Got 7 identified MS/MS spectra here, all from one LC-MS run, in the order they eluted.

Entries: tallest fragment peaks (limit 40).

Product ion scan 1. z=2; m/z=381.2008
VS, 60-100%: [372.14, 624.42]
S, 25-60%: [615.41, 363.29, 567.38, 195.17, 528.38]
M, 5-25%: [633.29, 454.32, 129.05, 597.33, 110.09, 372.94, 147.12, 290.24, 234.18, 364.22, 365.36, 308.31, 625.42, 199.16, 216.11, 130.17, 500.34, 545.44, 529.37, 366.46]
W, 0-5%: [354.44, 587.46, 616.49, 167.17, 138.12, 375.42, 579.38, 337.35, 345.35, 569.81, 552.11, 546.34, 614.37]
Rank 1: HGLGYSK
ID confidence: very strong
Chemical formula: C34H52N10O10; Error: +0.3 ppm; Share of listed intensity explained: 71%; Source protein: Cellobiose phosphorylase (SAMN02745229_03501, A0A1M6DC32); Organism: Butyrivibrio fibrisolvens
Peak labels: y1 (147.12), y2 (234.18), y4 (454.32), y5 (567.38), y6 (624.42), b2 (195.17), b3 (308.31), b5 (528.38), b6 (615.41), b3-H2O (290.24), b6-H2O (597.33), a2 (167.17), a4 (337.35), a5 (500.34), a6 (587.46), parent-H2O++ (372.14), b5 isotope (529.37), b6 isotope (616.49), y6 isotope (625.42)

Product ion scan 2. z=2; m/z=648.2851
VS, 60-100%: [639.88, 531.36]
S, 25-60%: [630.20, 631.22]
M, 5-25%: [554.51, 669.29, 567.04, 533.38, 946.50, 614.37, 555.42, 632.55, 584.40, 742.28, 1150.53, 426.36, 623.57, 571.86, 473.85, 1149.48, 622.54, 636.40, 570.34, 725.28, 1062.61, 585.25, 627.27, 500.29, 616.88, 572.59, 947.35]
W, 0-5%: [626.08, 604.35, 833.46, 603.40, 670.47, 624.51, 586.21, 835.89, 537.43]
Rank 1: YADNYDQAAHK
ID confidence: very strong
Chemical formula: C56H78N16O20; Error: -1.7 ppm; Share of listed intensity explained: 37%; Source protein: Peptidase M16C associated domain-containing protein (SAMN02745229_02313, A0A1M5ZJ45); Organism: Butyrivibrio fibrisolvens
Peak labels: y4 (426.36), y5 (554.51), y6 (669.29), y8 (946.50), y8++ (473.85), y9++ (531.36), y10++ (567.04), b5 (627.27), b6 (742.28), b10 (1149.48), y5-NH3 (537.43), b6-NH3 (725.28), y6 isotope (670.47), y8 isotope (947.35)

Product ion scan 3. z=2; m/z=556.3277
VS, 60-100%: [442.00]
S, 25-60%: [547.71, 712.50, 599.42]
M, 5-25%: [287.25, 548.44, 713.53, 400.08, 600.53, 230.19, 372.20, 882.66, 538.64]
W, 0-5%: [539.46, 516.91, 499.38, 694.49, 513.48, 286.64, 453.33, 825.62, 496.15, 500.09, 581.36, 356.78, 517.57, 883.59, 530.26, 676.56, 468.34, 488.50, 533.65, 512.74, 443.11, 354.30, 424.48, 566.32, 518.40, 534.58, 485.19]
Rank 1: NDGILPLNKK
ID confidence: very strong
Chemical formula: C49H86N14O15; Error: +1.0 ppm; Share of listed intensity explained: 80%; Source protein: Beta-glucosidase (SAMN02745229_01025, A0A1M5WEZ6); Organism: Butyrivibrio fibrisolvens
Peak labels: y5 (599.42), y6 (712.50), y6++ (356.78), y7 (825.62), y8 (882.66), y8++ (442.00), y9++ (499.38), b2 (230.19), b3 (287.25), b4 (400.08), b5 (513.48), y6-H2O (694.49), b5-NH3 (496.15), parent-H2O++ (547.71), y5 isotope (600.53), y6 isotope (713.53), y8 isotope (883.59)

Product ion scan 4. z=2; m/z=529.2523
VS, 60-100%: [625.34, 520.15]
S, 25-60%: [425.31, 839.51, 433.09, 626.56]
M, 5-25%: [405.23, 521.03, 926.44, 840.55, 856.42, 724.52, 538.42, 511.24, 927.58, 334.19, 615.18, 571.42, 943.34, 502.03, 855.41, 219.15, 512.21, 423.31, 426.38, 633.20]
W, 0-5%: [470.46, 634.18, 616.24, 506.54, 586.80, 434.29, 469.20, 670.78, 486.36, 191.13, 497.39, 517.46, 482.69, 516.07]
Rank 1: MSDVSIYSR
ID confidence: very strong
Chemical formula: C44H72N12O16S; Error: -0.9 ppm; Share of listed intensity explained: 61%; Source protein: DNA gyrase subunit A (gyrA, A0A1M6C5E6); Organism: Butyrivibrio fibrisolvens
Peak labels: y3 (425.31), y4 (538.42), y5 (625.34), y6 (724.52), y7 (839.51), y8 (926.44), b2 (219.15), b3 (334.19), b4 (433.09), b6 (633.20), b6-H2O (615.18), a2 (191.13), a4 (405.23), a8 (855.41), y3 isotope (426.38), b4 isotope (434.29), b6-H2O isotope (616.24), y7 isotope (840.55), y8 isotope (927.58)

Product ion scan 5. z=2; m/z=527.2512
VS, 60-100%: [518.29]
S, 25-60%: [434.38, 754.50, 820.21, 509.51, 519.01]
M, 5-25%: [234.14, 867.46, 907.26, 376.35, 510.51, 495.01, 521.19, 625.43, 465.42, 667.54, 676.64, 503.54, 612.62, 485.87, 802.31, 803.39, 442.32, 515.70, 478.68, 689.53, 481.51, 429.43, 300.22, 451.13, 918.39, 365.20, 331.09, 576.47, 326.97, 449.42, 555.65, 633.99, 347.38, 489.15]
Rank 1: ADIEM(+15.99)MLSK
ID confidence: strong
Close rivals: ADIEMM(+15.99)LSK - very weak
Chemical formula: C43H76N10O16S2; Error: -0.4 ppm; Share of listed intensity explained: 53%; Source protein: Cobalamin synthesis protein cobW C-terminal domain-containing protein (SAMN02745229_00430, A0A1M5SXG7); Organism: Butyrivibrio fibrisolvens
Peak labels (best match): y2 (234.14), y3 (347.38), y5 (625.43), y6 (754.50), y7 (867.46), y7++ (434.38), b3 (300.22), b4 (429.43), b5 (576.47), b7 (820.21), b8 (907.26), b7-H2O (802.31), parent-H2O++ (518.29)

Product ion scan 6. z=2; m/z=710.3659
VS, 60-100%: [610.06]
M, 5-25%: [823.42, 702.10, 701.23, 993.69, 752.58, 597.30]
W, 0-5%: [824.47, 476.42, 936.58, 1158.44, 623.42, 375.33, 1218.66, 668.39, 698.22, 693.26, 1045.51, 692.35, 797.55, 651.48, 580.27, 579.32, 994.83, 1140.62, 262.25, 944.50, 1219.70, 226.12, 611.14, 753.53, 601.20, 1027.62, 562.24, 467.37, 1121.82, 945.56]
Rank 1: SNPQGLAEFTLSR
ID confidence: very strong
Chemical formula: C61H98N18O21; Error: +1.3 ppm; Share of listed intensity explained: 84%; Source protein: Aconitate hydratase (SAMN02745229_03088, A0A1M6B4F6); Organism: Butyrivibrio fibrisolvens
Peak labels: y2 (262.25), y3 (375.33), y4 (476.42), y5 (623.42), y6 (752.58), y7 (823.42), y8 (936.58), y9 (993.69), y11 (1218.66), y11++ (610.06), b6 (597.30), b7 (668.39), b9 (944.50), b10 (1045.51), b11 (1158.44), parent-H2O++ (701.23), y6 isotope (753.53), y7 isotope (824.47), b9 isotope (945.56), y9 isotope (994.83), y11 isotope (1219.70)

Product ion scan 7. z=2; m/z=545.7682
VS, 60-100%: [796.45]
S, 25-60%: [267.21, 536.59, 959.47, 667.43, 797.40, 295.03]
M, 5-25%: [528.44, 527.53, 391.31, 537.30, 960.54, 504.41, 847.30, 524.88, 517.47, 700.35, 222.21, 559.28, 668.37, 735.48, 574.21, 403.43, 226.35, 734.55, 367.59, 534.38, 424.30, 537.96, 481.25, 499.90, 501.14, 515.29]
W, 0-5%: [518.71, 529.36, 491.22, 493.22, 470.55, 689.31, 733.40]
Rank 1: MYEYLFPK
ID confidence: very strong
Chemical formula: C54H75N9O13S; Error: +1.2 ppm; Share of listed intensity explained: 69%; Source protein: Beta-mannosidase B (SAMN02745229_03209, A0A1M6BTM0); Organism: Butyrivibrio fibrisolvens
Peak labels: y3 (391.31), y4 (504.41), y5 (667.43), y6 (796.45), y7 (959.47), b2 (295.03), b3 (424.30), b5 (700.35), b6 (847.30), a2 (267.21), a4 (559.28), parent-H2O++ (536.59), y5 isotope (668.37), y6 isotope (797.40), y7 isotope (960.54)

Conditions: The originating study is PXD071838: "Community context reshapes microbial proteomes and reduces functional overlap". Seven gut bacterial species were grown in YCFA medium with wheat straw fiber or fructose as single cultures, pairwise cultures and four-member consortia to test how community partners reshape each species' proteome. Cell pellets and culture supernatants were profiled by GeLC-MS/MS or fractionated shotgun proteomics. The proteins were cleaved with trypsin. Fragment ions were generated by CID. Fragment masses are of low resolution, good to about 0.5 m/z.